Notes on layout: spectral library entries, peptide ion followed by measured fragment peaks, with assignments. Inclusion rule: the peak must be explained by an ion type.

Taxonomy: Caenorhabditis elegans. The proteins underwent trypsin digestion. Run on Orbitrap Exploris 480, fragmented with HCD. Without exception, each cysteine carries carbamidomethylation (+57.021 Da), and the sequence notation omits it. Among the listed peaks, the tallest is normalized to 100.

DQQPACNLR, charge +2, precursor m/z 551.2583
[157.107,2%] y1-18
[175.118,10%] y1
[216.097,3%] a2
[226.081,5%] b2-18
[227.065,10%] b2-17
[244.091,33%] b2
[355.125,4%] b3-17
[365.683,6%] y6(2+)
[372.150,7%] b3
[402.245,2%] y3
[562.278,4%] y4
[633.314,7%] y5
[713.337,3%] y6-17
[730.362,100%] y6
[841.402,7%] y7-17
[858.421,19%] y7
Estimated probability: 0.99

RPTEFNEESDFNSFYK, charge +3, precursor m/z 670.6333
[120.080,100%] Imm-F
[129.101,14%] y1-18
[130.086,12%] y1-17
[136.076,14%] Imm-Y
[147.112,30%] y1
[231.095,9%] internal-TE
[235.107,13%] internal-SF
[244.092,10%] internal-NE
[254.160,19%] b2
[262.118,18%] internal-FN
[310.176,24%] y2
[373.183,11%] b6(2+)
[437.705,13%] b7(2+)
[457.245,13%] y3
[484.249,53%] b4
[544.275,16%] y4
[631.314,47%] b5
[658.317,28%] y5
[745.357,68%] b6
[805.381,34%] y6
[874.396,59%] b7
[920.407,24%] y7
[1003.452,13%] b8
[1007.448,66%] y8
[1136.487,21%] y9
Estimated probability: 0.99

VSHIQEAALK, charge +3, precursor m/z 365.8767
[129.102,87%] y1-18
[130.086,64%] y1-17
[147.112,100%] y1
[260.195,40%] y2
[324.166,12%] b3
[331.233,14%] y3
[338.181,19%] internal-SHI
[402.268,11%] y4
[455.260,13%] y8(2+)
[490.266,14%] y9-17(2+)
[498.774,49%] y9(2+)
[531.308,13%] y5
[642.347,7%] y6-17
[659.370,14%] y6
[772.449,24%] y7
Estimated probability: 0.99

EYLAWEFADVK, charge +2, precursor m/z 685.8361
[120.080,29%] Imm-F
[129.102,29%] y1-18
[136.075,29%] Imm-Y
[147.112,26%] y1
[159.091,26%] Imm-W
[191.117,16%] internal-FA-28
[219.111,17%] internal-FA
[246.179,25%] y2
[265.116,100%] a2
[275.105,18%] b2-18
[293.112,54%] b2
[388.185,35%] b3-18
[579.310,26%] y5
[708.360,45%] y6
[894.429,60%] y7
[965.466,58%] y8
[1078.553,20%] y9
Estimated probability: 0.99

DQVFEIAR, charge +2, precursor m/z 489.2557
[120.080,28%] Imm-F
[175.119,25%] y1
[216.098,7%] a2
[226.080,8%] b2-18
[227.065,17%] b2-17
[244.092,84%] b2
[343.161,12%] b3
[359.238,14%] y3
[635.346,100%] y5
[734.416,77%] y6
Estimated probability: 0.95